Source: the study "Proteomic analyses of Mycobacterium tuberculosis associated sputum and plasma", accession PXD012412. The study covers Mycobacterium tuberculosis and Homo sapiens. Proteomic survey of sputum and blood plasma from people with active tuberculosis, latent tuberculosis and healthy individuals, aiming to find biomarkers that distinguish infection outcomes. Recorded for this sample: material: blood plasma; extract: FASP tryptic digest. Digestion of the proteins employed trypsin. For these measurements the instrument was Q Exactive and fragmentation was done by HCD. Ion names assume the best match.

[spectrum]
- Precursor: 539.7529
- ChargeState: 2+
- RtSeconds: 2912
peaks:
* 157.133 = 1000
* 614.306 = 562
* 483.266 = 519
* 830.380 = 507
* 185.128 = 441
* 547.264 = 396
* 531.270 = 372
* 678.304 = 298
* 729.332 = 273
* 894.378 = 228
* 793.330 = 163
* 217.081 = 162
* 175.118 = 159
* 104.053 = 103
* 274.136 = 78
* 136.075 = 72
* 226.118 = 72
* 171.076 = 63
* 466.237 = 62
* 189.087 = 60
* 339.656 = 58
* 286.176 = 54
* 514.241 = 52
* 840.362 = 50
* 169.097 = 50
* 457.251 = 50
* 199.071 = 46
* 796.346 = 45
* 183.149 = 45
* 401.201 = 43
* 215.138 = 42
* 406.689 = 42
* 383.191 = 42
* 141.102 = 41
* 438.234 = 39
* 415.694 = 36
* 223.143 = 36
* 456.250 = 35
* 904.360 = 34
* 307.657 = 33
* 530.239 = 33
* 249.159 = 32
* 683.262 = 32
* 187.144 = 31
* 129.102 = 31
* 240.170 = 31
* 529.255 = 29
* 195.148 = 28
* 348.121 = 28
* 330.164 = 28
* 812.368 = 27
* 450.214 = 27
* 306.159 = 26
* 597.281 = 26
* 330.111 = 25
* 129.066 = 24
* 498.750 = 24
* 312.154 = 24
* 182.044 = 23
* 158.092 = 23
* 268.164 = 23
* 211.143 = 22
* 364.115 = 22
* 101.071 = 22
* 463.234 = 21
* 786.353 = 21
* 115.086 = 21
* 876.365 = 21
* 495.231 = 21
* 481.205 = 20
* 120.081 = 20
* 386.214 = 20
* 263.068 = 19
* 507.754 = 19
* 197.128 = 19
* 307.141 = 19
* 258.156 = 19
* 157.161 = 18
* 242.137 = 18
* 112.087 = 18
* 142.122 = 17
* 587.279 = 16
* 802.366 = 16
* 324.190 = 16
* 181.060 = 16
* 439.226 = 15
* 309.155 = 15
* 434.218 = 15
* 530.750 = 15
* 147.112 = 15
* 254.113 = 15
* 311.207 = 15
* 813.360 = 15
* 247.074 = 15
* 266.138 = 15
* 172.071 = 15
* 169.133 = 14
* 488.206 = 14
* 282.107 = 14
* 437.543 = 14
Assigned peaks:
y1 +R 175.118
y2 +M 306.159
y3 +Q 434.218
y4 +P 531.270
y4++ 266.138
y5 +M[+15.9949] 678.304
y5++ 339.656
y6 +D 793.330
y7 +T 894.378
b2 +AL 185.128
b3 +T 286.176
b4 +D 401.201
y1-NH3 158.092
y4-NH3 514.241
y5-CH4SO 614.306
y5-CH4SO++ 307.657
y6-CH4SO 729.332
y7-CH4SO 830.380
y7-H2O 876.365
y8-H2O++ 495.231
b3-H2O 268.164
b4-H2O 383.191
a2 157.133
parent-CH4SO++ 507.754
parent-H2O++ 530.750
internal LT-CO 187.144
internal TD-CO 189.087
internal LT-H2O 197.128
internal TD-H2O 199.071
internal LT 215.138
internal TD 217.081
internal PQ 226.118
internal DM[+15.9949] 263.068
internal LTD-H2O 312.154
internal LTD 330.164
internal TDM[+15.9949] 364.115
immonium Q 101.071
immonium M 104.053
immonium R-NH3 112.087
Suggested sequence: ALTDM[+15.9949]PQMR
Reliability: weak, 55%
Close rivals: ALTDMPQM[+15.9949]R (weak, 40%)
Positional isomers that this scan does not fully resolve.
Protein match: Fibrinogen alpha chain (FGA, P02671); Protein positions: 250-258; Precursor neutral mass: 1077.491 Da